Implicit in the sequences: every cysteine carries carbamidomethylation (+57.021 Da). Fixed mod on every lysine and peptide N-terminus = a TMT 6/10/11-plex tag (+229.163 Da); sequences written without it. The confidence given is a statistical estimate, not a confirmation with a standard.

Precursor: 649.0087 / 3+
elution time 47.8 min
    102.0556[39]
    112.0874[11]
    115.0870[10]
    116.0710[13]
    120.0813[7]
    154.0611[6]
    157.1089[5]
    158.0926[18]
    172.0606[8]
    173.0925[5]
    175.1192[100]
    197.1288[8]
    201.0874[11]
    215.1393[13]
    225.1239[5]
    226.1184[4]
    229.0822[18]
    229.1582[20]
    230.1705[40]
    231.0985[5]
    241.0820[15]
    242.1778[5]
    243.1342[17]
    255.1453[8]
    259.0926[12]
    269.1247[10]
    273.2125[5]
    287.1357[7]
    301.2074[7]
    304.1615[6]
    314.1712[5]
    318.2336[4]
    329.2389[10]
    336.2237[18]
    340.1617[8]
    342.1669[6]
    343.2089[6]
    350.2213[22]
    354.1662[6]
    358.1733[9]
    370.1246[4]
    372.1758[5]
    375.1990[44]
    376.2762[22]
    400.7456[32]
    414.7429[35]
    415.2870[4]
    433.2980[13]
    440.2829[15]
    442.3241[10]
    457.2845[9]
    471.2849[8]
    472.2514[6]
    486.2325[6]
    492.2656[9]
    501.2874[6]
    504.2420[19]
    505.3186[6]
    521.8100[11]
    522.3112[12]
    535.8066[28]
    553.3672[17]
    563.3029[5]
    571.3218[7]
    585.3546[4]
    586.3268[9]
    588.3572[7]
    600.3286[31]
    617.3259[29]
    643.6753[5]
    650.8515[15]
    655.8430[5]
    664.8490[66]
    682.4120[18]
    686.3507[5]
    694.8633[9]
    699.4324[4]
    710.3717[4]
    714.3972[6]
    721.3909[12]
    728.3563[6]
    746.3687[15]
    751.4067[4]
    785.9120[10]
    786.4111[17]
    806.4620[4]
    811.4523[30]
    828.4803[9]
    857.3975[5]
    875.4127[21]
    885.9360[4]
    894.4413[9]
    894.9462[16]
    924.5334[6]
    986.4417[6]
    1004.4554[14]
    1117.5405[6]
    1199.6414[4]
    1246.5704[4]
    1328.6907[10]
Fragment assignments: y(1) at 175.1192 | y(2) at 304.1615 | y(3) at 375.1990 | y(4) at 504.2420 | y(5) at 617.3259 | y(6) at 746.3687 | y(7) at 875.4127 | y(8) at 1004.4554 | y(9) at 1117.5405 | y(10) at 1246.5704 | b(1) at 301.2074 | b(2)^2+ at 229.1582 | b(4) at 699.4324 | b(4)^2+ at 350.2213 | b(5) at 828.4803 | b(5)^2+ at 414.7429 | b(6)^2+ at 471.2849 | b(7)^2+ at 535.8066 | b(8) at 1199.6414 | b(8)^2+ at 600.3286 | b(9) at 1328.6907 | b(9)^2+ at 664.8490 | b(10)^2+ at 721.3909 | b(11)^2+ at 785.9120 | y(1)-18 at 157.1089 | y(1)-17 at 158.0926 | y(2)-17 at 287.1357 | y(3)-17 at 358.1733 | y(4)-18 at 486.2325 | y(6)-18 at 728.3563 | y(7)-18 at 857.3975 | y(8)-18 at 986.4417 | b(2)-17 at 440.2829 | b(3)-17 at 553.3672 | b(4)-17 at 682.4120 | b(5)-17 at 811.4523 | b(6)-17 at 924.5334 | b(9)-18^2+ at 655.8430 | a(1) at 273.2125 | int EA-28 at 173.0925 | int EA at 201.0874 | int IE-28 at 215.1393 | int IE-18 at 225.1239 | int EE-28 at 231.0985 | int EE-18 at 241.0820 | int IE at 243.1342 | int EE at 259.0926 | int IEA at 314.1712 | int IEE-18 at 354.1662 | int IEE at 372.1758 | imm. E at 102.0556 | imm. R-17 at 112.0874 | whole tag at 230.1705 | b(11)^2+ isotope at 786.4111
Matches:
- ARIEELEEEIEAER (50%)
- ARIEELEEELEAER (50%)
These differ only by I and L, which have the same mass.
Measured neutral mass: 1944.004 Da

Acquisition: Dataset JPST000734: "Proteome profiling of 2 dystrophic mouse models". Sampled organism(s): Mus musculus. Digestion was done with trypsin. Spectra from Q Exactive, fragmentation method HCD.